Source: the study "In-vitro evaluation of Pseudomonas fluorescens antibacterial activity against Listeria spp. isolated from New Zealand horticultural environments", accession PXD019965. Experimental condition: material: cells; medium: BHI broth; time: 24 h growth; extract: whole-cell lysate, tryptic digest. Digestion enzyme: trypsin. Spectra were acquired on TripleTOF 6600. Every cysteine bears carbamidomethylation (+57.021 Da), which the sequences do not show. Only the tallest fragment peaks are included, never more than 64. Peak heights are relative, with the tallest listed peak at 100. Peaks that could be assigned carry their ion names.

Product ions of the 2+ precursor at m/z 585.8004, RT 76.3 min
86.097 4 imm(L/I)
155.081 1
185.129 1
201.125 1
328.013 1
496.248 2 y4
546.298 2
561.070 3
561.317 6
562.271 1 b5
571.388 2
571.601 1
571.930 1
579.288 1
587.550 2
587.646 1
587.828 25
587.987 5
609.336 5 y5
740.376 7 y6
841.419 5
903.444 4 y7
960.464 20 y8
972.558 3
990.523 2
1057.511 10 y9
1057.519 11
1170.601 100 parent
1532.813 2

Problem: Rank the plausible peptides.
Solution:
1. IPGYMLFSSR (secure, 99%)

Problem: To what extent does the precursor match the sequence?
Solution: The theoretical m/z is 585.8024, which gives an error of -3.5 ppm.

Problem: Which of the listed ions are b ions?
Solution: b5.

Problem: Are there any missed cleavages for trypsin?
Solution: No, none.